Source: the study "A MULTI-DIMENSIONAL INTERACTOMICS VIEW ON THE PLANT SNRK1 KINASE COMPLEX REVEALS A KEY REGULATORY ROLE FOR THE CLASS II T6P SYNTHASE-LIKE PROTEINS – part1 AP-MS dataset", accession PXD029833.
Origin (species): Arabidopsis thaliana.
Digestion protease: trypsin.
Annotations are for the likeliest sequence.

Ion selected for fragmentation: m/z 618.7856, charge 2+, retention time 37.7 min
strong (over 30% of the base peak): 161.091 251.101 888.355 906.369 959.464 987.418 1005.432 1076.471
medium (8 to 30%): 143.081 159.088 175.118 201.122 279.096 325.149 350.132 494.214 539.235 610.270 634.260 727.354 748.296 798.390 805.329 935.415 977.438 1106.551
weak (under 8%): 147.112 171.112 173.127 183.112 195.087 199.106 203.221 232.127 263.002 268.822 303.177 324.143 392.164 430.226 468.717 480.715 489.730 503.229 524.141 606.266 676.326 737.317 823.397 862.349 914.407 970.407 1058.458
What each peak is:
161.091  y2 +AA
232.127  y3 +A
279.096  b2 +DY
350.132  b3 +A
634.260  b5 +FH
748.296  b6 +N
805.329  b7 +G
906.369  b8 +T
1005.432  b9 +V
503.229  b9++
1076.471  b10 +A
143.081  y2-H2O
888.355  b8-H2O
987.418  b9-H2O
494.214  b9-H2O++
1058.458  b10-H2O
251.101  a2
606.266  a5
977.438  a9
610.270  p-NH3++
171.112  internal VA
173.127  internal TV-CO
183.112  internal TV-H2O
201.122  internal TV
Call: DYAFHNGTVAAA [0.99]
Monoisotopic mass: 1235.5571 Da
Bond coverage: 8 of 11
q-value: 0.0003
Source protein: FCS-Like Zinc finger 1 (FLZ1, Q9FGQ9)
Residues: 166-177
Protein's organism: Arabidopsis thaliana